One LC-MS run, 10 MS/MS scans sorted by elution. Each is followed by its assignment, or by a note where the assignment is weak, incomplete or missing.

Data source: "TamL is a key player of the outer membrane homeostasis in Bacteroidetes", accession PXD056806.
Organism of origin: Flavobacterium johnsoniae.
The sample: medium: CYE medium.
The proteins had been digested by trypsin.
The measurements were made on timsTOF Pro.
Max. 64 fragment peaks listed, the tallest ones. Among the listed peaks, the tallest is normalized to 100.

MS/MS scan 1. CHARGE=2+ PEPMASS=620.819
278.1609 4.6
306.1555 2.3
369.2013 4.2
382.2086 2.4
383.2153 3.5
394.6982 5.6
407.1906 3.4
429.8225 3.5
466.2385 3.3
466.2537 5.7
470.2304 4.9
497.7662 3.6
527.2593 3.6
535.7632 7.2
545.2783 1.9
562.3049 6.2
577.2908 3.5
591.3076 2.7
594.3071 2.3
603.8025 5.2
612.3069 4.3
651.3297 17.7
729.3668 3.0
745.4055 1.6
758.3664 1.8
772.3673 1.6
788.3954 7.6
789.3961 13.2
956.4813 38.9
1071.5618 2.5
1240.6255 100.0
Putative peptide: GLNPAHGQPGHR
How sure: moderate
Alternatives: GINPAHGQPGHR [very low]
Leucine and isoleucine cannot be told apart here.
Peak identities, assuming the first: 1240.6255 (precursor), 956.4813 (y9), 651.3297 (y6), 788.3954 (y7), 535.7632 (y10^2), 466.2537 (y4), 394.6982 (y7^2), 470.2304 (y9-NH3^2), 612.3069 (precursor-NH3^2), 369.2013 (y3), 527.2593 (y10-NH3^2), 577.2908 (y5-NH3), 382.2086 (b4), 594.3071 (y5), 306.1555 (int. PAH), 758.3664 (b8-NH3)

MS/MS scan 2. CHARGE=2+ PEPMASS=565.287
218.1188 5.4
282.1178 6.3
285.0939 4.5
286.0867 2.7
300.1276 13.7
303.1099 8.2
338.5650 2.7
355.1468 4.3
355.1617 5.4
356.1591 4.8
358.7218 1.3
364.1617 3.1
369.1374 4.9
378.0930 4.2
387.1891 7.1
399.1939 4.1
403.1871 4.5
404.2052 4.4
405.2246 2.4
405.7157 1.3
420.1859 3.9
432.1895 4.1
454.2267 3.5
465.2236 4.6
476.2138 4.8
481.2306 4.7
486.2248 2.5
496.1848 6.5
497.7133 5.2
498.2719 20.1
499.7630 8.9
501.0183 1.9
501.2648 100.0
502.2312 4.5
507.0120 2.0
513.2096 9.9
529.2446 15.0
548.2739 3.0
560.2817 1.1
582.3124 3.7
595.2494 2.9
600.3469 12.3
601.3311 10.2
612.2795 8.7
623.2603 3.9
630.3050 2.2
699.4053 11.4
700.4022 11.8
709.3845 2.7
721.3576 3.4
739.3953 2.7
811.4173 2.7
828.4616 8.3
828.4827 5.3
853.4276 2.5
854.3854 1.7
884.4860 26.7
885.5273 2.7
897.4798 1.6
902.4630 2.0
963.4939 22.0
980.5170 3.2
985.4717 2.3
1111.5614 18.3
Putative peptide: MNGQVVPQEK
How sure: very high
Peak identities: 501.2648 (y4), 884.4860 (y8), 300.1276 (int. NGQ), 600.3469 (y5), 699.4053 (y6), 513.2096 (b5-NH3), 499.7630 (y9^2), 612.2795 (b6-NH3), 303.1099 (b3), 387.1891 (y3-NH3), 355.1617 (int. PQE), 454.2267 (int. VPQE), 980.5170 (y9-H2O), 286.0867 (b3-NH3), 405.2246 (y7-H2O^2), 405.7157 (y7-NH3^2)

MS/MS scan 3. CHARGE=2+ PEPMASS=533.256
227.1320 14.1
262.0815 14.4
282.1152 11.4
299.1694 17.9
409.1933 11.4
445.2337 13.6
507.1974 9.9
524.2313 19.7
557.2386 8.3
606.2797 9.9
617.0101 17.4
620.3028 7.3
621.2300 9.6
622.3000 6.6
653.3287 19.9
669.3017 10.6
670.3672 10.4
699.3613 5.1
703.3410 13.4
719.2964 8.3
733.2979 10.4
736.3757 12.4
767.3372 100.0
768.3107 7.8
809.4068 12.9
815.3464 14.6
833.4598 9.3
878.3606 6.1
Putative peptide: GLQPFDM(ox)NK
How sure: low
Peak identities: 767.3372 (y6), 299.1694 (b3), 703.3410 (y6-CH4SO), 621.2300 (int. PFDM(ox)N), 878.3606 (y7-NH3)

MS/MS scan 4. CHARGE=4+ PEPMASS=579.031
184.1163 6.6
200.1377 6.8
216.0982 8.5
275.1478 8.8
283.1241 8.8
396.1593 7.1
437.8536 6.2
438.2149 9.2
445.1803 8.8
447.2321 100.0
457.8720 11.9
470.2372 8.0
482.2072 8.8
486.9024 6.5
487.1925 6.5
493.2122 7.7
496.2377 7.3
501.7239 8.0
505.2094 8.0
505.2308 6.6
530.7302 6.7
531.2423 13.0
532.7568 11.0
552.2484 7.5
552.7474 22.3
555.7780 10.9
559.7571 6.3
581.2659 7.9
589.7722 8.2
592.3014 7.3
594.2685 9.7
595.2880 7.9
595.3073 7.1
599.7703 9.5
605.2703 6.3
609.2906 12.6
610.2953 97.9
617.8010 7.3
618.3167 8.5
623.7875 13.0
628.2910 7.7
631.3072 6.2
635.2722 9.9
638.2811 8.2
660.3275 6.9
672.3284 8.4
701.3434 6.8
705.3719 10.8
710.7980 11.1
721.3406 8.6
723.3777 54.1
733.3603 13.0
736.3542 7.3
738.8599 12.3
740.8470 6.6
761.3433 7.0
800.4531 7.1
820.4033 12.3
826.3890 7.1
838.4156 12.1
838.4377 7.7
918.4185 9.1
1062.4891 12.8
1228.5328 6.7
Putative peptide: LTGSYYHNANLGNANIYSANR
How sure: high
Peak identities: 447.2321 (y4), 610.2953 (y5), 723.3777 (y6), 552.7474 (b10-NH3^2), 1062.4891 (y10-NH3), 609.2906 (b11-NH3^2), 738.8599 (b14^2), 820.4033 (y7-NH3), 705.3719 (y6-H2O), 918.4185 (b8-H2O), 552.2484 (b10-H2O^2), 617.8010 (b11^2)

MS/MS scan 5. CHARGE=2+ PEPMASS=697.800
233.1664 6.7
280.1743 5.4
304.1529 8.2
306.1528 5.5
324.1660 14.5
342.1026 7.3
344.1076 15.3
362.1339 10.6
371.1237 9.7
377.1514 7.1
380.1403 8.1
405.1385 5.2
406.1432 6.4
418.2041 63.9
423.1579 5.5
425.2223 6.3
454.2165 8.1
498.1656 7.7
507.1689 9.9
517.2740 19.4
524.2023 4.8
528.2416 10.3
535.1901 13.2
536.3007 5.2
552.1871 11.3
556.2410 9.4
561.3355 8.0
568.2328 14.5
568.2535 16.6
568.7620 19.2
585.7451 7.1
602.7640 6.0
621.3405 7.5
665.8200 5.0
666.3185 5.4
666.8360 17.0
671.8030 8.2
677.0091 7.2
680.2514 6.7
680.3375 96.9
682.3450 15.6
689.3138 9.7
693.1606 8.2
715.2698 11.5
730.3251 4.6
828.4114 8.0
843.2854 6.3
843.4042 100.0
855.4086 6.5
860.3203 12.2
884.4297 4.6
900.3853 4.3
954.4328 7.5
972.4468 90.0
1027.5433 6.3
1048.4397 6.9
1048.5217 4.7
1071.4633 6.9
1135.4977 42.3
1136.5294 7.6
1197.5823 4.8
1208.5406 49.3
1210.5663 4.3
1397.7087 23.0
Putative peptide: DGSYEYYVNER
How sure: very high
Peak identities: 843.4042 (y6), 680.3375 (y5), 972.4468 (y7), 418.2041 (y3), 1135.4977 (y8), 517.2740 (y4), 568.2535 (y8^2), 860.3203 (b7-H2O), 715.2698 (b6), 552.1871 (b5), 954.4328 (y7-H2O), 602.7640 (y9-H2O^2), 423.1579 (b4), 405.1385 (b4-H2O), 524.2023 (a5)

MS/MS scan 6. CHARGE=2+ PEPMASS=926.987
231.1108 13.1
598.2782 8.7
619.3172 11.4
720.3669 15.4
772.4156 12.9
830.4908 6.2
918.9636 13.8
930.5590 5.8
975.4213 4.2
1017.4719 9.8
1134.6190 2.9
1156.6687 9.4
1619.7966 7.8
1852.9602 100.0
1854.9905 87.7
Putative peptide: FTLEQTKTNDSLQISK
How sure: low
Peak identities: 1852.9602 (precursor), 720.3669 (b6), 231.1108 (b2-H2O), 772.4156 (y7-H2O), 619.3172 (b5), 1619.7966 (b14)

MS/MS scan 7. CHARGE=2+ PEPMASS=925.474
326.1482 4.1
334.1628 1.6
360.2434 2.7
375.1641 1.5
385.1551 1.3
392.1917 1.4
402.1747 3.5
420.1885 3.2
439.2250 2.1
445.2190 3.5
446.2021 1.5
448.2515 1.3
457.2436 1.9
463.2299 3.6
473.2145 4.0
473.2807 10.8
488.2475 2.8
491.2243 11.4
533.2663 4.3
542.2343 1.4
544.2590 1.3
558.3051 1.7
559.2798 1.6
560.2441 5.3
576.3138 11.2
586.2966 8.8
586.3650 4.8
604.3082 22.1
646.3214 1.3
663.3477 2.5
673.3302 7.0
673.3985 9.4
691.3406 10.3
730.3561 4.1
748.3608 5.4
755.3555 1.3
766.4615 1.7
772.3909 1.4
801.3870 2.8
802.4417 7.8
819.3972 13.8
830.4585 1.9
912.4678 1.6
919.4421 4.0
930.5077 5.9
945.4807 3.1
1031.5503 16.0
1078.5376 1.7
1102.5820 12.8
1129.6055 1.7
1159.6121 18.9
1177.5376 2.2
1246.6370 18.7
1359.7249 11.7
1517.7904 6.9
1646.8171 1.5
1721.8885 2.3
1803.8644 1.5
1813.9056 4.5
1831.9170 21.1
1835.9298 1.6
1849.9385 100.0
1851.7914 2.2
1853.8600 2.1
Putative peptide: AGGFSALSGATQESINALR
How sure: very high
Peak identities: 1849.9385 (precursor), 604.3082 (b7), 1159.6121 (y11), 1246.6370 (y12), 1031.5503 (y9), 819.3972 (b10), 1102.5820 (y10), 1359.7249 (y13), 491.2243 (b6), 576.3138 (a7), 473.2807 (y4), 691.3406 (b8), 673.3985 (y6), 586.2966 (b7-H2O), 802.4417 (y7), 673.3302 (b8-H2O), 1517.7904 (y15), 930.5077 (y8), 748.3608 (b9), 586.3650 (y5), 730.3561 (b9-H2O), 473.2145 (b6-H2O), 463.2299 (a6), 402.1747 (b5-H2O), 420.1885 (b5), 801.3870 (b10-H2O), 663.3477 (a8), 1721.8885 (y17), 1177.5376 (b13), 392.1917 (a5)

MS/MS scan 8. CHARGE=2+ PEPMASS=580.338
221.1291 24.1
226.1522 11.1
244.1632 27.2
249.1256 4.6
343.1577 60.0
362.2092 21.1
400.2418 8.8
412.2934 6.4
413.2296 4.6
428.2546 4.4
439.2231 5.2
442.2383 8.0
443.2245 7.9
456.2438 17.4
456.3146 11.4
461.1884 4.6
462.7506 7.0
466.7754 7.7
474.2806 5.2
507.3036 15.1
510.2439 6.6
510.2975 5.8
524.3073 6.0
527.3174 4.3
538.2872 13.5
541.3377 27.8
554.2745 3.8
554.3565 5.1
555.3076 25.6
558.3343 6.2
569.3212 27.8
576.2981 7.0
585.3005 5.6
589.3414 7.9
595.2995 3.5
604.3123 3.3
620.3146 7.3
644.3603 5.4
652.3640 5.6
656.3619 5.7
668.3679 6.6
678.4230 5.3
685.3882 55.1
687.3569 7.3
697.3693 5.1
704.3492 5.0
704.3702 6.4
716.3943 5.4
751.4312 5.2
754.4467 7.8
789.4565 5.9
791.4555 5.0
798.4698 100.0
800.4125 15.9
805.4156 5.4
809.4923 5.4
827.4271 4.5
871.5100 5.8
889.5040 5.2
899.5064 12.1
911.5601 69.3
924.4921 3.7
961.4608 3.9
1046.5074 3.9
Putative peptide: TFILNDLVPK
How sure: very high
Peak identities: 798.4698 (y7), 911.5601 (y8), 685.3882 (y6), 244.1632 (y2), 221.1291 (a2), 362.2092 (b3), 456.2438 (int. ILND), 800.4125 (b7-NH3), 456.3146 (y4), 589.3414 (b5), 668.3679 (y6-NH3), 704.3702 (b6), 249.1256 (b2)

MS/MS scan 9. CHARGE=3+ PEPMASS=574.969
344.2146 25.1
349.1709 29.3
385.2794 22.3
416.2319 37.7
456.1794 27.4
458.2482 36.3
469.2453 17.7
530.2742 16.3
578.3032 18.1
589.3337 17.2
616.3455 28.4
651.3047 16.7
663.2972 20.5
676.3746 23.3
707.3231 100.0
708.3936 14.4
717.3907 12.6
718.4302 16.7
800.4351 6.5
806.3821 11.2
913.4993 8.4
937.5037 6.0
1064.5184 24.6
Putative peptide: NIFTALGVTVGTAEDSK
How sure: high
Peak identities: 707.3231 (y7), 458.2482 (b4-H2O), 349.1709 (y3), 717.3907 (b7), 806.3821 (y8)

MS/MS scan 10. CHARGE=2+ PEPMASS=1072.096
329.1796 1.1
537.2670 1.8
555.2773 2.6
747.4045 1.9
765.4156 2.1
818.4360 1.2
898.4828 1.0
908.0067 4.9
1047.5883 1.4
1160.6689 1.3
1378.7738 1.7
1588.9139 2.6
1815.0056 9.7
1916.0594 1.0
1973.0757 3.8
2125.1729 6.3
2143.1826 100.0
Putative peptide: GIGTPEPIAFLENFNILGLK
How sure: high
Peak identities: 2143.1826 (precursor), 1815.0056 (y16), 908.0067 (y16^2), 1973.0757 (y18), 555.2773 (b6), 1588.9139 (y14), 765.4156 (b8), 747.4045 (b8-H2O), 537.2670 (b6-H2O), 1378.7738 (y12), 1047.5883 (y9), 1160.6689 (y10), 818.4360 (b9-H2O), 329.1796 (b4), 1916.0594 (y17)